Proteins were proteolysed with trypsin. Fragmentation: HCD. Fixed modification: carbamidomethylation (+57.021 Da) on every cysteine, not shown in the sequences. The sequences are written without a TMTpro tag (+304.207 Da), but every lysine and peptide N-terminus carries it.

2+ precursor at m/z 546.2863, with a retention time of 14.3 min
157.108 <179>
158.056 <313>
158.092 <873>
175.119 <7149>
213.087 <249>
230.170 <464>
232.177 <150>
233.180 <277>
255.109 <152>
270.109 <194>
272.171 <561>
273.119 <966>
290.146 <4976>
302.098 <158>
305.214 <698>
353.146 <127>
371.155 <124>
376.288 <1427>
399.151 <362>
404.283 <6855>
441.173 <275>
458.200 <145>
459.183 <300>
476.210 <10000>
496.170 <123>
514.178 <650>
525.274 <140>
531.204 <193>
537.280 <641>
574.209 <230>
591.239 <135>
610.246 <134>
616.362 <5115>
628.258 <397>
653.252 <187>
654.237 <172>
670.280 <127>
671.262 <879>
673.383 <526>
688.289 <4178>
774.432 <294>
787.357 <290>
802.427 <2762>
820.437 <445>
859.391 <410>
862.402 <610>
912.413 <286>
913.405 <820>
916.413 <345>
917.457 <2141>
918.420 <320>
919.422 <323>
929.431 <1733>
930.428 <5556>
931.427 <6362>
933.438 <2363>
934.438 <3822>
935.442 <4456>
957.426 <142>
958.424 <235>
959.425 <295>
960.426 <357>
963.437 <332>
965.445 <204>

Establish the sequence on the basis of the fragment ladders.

The neutral mass is 1090.558 Da for the 2+ precursor at m/z 546.2863.

Beginning at water plus a proton (19.018), read the y ions from the C-terminus:
y1 175.119: +156.101 = R
y2 290.146: +115.027 = D
y ion 476.210: +186.064 = possibly W, or A + D, or E + G
y ion 591.239: +115.029 = D
y ion 688.289: +97.050 = P
Subtract the last y ion from the whole peptide (MH+): 403.28 = V with the terminal +304.21

b series, read from the N-terminus, beginning at a proton (1.007):
b1 404.283: +403.276 = V with the terminal +304.21
b3 616.362: +212.079 = possibly D + P
b4 673.383: +57.021 = G
b5 802.427: +129.044 = E
b6 917.457: +115.030 = D
Remainder from the last b ion to MH+ minus water: 156.10 = R

The assignment is VPDGEDR, and calculation gives its mass as 1090.558 Da.

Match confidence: secure, 99%
Fragment assignments: [(175.12, "y1"), (290.15, "y2"), (476.21, "y4"), (591.24, "y5"), (688.29, "y6"), (404.28, "b1"), (616.36, "b3"), (673.38, "b4"), (802.43, "b5"), (917.46, "b6"), (157.11, "y1-H2O"), (158.09, "y1-NH3"), (273.12, "y2-NH3"), (458.20, "y4-H2O"), (459.18, "y4-NH3"), (574.21, "y5-NH3"), (670.28, "y6-H2O"), (671.26, "y6-NH3"), (376.29, "a1"), (774.43, "a5"), (537.28, "precursor-H2O^2+"), (213.09, "internal PD"), (270.11, "internal PDG"), (302.10, "internal DGE"), (399.15, "internal PDGE"), (514.18, "internal PDGED"), (305.21, "intact tag")]